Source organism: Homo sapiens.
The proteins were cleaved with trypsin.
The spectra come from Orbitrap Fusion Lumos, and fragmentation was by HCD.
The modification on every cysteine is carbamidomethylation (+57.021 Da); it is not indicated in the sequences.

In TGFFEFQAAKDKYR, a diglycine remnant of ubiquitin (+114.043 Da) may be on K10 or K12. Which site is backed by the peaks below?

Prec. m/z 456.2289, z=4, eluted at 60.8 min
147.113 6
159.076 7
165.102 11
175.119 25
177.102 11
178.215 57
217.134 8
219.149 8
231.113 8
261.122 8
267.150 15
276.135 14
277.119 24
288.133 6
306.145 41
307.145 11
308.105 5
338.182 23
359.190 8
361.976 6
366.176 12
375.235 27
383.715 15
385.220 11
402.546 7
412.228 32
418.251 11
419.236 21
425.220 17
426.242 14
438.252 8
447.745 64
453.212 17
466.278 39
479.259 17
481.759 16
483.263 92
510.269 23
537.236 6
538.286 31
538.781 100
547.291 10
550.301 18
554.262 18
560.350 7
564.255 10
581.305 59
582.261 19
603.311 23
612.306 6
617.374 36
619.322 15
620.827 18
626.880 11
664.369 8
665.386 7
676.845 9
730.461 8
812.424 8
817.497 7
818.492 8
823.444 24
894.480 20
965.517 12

Localization to K10 is in line with y3 at 466.278 and y4 at 581.305; localization to K12 is not. Site = K10; peptide = TGFFEFQAAK[GG]DKYR.

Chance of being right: 99%
Identified fragments: y1 at 175.119; y2 at 338.182; y3 at 466.278; y4 at 581.305; y5 at 823.444; y5²⁺ at 412.228; y6 at 894.480; y6²⁺ at 447.745; y7 at 965.517; y7²⁺ at 483.263; y8²⁺ at 547.291; y9²⁺ at 620.827; b2 at 159.076; b3 at 306.145; b4 at 453.212; b5 at 582.261; y8-H2O²⁺ at 538.286; y8-NH3²⁺ at 538.781; b3-H2O at 288.133; a4 at 425.220; a5 at 554.262; int. FQ at 276.135; int. FE at 277.119; int. AAK[GG] at 385.220